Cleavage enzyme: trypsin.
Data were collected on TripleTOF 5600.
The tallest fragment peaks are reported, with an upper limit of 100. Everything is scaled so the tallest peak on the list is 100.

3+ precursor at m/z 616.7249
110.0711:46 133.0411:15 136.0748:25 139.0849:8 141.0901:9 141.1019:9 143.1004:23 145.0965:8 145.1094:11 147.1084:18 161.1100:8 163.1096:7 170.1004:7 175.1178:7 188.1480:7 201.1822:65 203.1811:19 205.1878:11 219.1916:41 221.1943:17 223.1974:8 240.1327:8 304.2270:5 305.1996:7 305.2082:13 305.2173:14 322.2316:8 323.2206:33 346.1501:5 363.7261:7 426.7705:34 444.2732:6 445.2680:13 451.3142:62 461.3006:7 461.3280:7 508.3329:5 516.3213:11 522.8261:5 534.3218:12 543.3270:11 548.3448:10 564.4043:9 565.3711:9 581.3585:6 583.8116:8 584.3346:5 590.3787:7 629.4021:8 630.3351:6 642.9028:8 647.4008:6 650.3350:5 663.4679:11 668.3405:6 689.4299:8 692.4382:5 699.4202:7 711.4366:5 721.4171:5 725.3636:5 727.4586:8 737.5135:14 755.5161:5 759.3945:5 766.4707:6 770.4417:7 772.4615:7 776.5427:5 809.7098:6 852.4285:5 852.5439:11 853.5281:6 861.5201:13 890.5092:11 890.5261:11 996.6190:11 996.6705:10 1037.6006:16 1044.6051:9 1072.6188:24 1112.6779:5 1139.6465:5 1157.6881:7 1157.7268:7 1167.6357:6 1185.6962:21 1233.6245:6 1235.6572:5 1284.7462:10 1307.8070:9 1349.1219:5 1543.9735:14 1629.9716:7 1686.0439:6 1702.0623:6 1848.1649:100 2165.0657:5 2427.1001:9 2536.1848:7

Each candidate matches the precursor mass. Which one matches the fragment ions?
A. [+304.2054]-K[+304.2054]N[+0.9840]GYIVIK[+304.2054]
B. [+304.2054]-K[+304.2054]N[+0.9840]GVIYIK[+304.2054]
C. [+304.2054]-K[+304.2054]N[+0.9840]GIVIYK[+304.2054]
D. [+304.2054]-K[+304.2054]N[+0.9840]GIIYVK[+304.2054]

Best fit: A
Matches (b and y ions) = 10 for A, 7 for B, 5 for C and 4 for D.

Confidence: 0.99
Fragment assignments: 136.0748 immonium Y, 426.7705 b2++, 451.3142 y1, 564.4043 y2, 642.9028 b6++, 663.4679 y3, 737.5135 b1, 776.5427 y4, 852.5439 b2, 1072.6188 b4, 1185.6962 b5, 1848.1649 prec